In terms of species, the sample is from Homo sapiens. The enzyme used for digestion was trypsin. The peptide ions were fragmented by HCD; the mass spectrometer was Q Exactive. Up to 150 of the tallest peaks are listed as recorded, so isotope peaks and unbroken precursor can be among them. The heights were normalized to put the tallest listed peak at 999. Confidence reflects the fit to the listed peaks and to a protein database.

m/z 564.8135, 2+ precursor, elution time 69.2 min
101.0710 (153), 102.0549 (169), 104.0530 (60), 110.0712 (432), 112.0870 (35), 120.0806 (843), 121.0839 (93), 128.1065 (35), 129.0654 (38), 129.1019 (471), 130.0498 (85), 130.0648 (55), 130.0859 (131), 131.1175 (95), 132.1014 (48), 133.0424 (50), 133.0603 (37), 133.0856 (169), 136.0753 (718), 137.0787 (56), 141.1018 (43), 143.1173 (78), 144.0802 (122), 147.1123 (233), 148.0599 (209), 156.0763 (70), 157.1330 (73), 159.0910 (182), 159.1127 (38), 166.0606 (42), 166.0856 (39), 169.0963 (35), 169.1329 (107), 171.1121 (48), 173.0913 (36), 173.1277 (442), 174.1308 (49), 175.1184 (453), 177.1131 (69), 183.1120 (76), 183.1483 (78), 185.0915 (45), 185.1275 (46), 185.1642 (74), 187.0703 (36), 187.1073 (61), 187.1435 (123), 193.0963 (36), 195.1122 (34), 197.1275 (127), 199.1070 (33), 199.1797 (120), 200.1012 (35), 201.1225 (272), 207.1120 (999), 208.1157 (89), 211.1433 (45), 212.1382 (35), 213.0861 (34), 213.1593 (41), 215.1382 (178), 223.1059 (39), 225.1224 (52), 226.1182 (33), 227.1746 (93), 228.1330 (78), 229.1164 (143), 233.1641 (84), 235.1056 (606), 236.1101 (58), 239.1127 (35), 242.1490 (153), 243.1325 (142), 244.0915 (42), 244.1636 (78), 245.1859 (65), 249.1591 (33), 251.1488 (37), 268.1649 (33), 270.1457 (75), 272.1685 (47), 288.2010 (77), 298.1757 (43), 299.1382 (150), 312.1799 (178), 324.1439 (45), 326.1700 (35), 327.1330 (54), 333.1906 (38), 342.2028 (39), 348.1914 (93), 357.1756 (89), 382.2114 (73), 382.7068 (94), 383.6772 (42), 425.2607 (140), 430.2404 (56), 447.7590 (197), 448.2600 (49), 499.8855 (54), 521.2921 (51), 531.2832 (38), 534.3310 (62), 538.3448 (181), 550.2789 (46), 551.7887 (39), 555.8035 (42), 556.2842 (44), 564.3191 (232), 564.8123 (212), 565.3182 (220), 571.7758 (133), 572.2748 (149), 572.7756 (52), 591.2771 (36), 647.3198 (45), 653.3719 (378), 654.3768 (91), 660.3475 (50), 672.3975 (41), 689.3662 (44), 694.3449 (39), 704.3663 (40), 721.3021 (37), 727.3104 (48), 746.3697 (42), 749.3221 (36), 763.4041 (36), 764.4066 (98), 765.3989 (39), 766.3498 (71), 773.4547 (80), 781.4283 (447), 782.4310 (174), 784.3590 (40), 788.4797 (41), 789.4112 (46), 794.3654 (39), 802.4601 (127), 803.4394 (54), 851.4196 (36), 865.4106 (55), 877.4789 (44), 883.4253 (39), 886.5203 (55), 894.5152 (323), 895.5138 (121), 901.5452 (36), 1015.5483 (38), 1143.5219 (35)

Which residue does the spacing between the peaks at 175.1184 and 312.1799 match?
The gap equals 137.0615 and corresponds to histidine (H), which has a residue mass of 137.0589.

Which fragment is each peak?
175.1184 -> y1 | 312.1799 -> y2 | 425.2607 -> y3 | 538.3448 -> y4 | 653.3719 -> y5 | 781.4283 -> y6 | 894.5152 -> y7 | 447.7590 -> y7^2 | 521.2921 -> y8^2 | 235.1056 -> b2 | 348.1914 -> b3 | 591.2771 -> b5 | 704.3663 -> b6 | 764.4066 -> y6-NH3 | 382.2114 -> y6-H2O^2 | 382.7068 -> y6-NH3^2 | 877.4789 -> y7-NH3 | 207.1120 -> a2 | 555.8035 -> precursor-H2O^2 | 564.8123 -> precursor^2 | 199.1797 -> LI-CO internal | 201.1225 -> DL-CO internal | 227.1746 -> LI internal | 229.1164 -> DL internal | 242.1490 -> LQ internal | 244.0915 -> QD internal | 251.1488 -> IH internal | 342.2028 -> DLI internal | 357.1756 -> LQD internal | 101.0710 -> Q immonium | 110.0712 -> H immonium | 112.0870 -> R-NH3 immonium | 120.0806 -> F immonium | 121.0839 -> F immonium isotope | 208.1157 -> a2 isotope | 236.1101 -> b2 isotope | 448.2600 -> y7^2 isotope | 565.3182 -> precursor^2 isotope | 654.3768 -> y5 isotope | 782.4310 -> y6 isotope | 895.5138 -> y7 isotope

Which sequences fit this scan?
SFLQDLIHR 99%

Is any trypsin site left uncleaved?
Zero.